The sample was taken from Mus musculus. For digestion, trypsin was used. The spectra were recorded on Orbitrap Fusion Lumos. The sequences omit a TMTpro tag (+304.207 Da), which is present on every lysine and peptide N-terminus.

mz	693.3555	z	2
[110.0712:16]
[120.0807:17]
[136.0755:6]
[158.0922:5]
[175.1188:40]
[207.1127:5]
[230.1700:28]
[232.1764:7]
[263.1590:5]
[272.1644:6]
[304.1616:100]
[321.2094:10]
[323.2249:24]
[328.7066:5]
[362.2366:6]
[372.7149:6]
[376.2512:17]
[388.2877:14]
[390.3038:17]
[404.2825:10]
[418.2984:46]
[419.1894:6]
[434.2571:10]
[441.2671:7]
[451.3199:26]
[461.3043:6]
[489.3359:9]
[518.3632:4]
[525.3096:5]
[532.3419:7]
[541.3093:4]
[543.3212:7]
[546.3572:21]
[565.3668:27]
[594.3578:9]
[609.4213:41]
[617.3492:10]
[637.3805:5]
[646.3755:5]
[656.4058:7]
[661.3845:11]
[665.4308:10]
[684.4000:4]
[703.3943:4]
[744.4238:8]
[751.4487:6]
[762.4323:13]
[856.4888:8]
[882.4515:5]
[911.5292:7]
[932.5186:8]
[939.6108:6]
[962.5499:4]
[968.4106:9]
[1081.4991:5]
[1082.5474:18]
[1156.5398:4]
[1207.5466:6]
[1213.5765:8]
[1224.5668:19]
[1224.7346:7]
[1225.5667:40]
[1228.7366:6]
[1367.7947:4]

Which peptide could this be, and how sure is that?
LFWSEDER
P(correct): 99%

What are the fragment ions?
304.1616: y2
418.2984: b1
175.1188: y1
565.3668: b2
1082.5474: b6
120.0807: F immonium
390.3038: a1
968.4106: y7
751.4487: b3
419.1894: y3
158.0922: y1-NH3